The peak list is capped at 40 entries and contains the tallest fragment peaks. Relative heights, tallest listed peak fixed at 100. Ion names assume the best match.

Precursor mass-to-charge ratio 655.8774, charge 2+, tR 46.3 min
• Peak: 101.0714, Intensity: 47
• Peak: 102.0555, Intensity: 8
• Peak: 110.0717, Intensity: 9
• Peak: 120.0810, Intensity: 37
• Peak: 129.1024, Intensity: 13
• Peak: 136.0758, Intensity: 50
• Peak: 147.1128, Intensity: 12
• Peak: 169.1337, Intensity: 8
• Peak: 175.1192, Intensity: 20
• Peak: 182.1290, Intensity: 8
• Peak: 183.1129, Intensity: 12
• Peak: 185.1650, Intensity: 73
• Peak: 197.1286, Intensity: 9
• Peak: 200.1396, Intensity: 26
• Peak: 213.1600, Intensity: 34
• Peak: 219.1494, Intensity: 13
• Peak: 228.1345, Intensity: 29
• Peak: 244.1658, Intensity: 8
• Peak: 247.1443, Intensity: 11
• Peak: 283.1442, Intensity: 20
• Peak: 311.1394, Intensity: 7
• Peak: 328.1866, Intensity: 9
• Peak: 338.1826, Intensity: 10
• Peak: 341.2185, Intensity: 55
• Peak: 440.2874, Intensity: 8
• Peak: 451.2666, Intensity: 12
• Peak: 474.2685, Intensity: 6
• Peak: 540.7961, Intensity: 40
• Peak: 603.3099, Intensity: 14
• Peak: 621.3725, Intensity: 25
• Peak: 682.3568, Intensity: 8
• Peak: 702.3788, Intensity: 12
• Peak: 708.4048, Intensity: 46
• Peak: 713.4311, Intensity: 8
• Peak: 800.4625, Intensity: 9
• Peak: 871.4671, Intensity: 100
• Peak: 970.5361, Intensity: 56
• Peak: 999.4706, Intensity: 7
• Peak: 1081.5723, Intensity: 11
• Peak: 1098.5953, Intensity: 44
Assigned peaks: 101.0714 imm. Q | 136.0758 imm. Y | 175.1192 y1 | 185.1650 a2 | 200.1396 int VQ-CO | 213.1600 b2 | 228.1345 int VQ | 338.1826 y2 | 341.2185 b3 | 440.2874 b4 | 451.2666 y3 | 540.7961 y9-H2O++ | 621.3725 y5 | 708.4048 y6 | 871.4671 y7 | 970.5361 y8 | 1081.5723 y9-NH3 | 1098.5953 y9
Proposed sequence: LVQVYSGLIYR
Estimated confidence: 99%
Could also be: none in contention
PTMs: none
Explained intensity: 73%
Bonds covered: 8 of 10
Protein: Dihydroorotate dehydrogenase (quinone) (pyrD, Q0KBT4)
Protein's organism: Cupriavidus necator
Neutral mass: 1309.740 Da

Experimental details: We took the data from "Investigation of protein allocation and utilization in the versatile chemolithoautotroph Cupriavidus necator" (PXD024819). Material from Cupriavidus necator H16 was analysed. Conditions of this sample: strain: H16 (DSM 428); genome: GCA_000009285.2; material: whole cells; setting: chemostat steady state; medium: minimal medium, ammonium limitation (fructose carbon source); dilution rate: 0.25 per hour. The peptides come from proteins digested with trypsin. Precursors were fragmented using HCD; instrument: Q Exactive HF.